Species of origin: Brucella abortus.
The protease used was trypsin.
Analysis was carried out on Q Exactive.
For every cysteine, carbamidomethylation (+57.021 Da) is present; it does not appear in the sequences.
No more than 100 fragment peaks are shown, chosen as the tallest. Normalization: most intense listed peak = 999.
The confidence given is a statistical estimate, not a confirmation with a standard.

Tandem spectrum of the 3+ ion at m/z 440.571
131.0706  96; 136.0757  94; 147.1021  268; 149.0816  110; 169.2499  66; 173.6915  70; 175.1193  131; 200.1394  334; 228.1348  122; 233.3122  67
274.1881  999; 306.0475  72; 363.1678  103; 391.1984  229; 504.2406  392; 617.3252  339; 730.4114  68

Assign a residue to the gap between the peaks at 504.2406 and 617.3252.
Between the peaks lies a gap of 113.0846, matching leucine or isoleucine (L/I), for which the residue mass is 113.0841.

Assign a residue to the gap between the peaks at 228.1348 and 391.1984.
It works out to 163.0636, which fits tyrosine (Y) (residue mass 163.0633).

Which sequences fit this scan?
NIYAQIIDDVR
Conf.: 99%

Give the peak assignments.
{"Imm-Y": 136.0757, "y(1)": 175.1193, "a(2)": 200.1394, "b(2)": 228.1348, "y(2)": 274.1881, "internal-YAQ": 363.1678, "b(3)": 391.1984, "y(4)": 504.2406, "y(5)": 617.3252, "y(6)": 730.4114}

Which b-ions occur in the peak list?
b2 and b3.

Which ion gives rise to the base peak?
At m/z 274.1881 the ion is y(2), which denotes the last 2 residues (VR), charge 1+.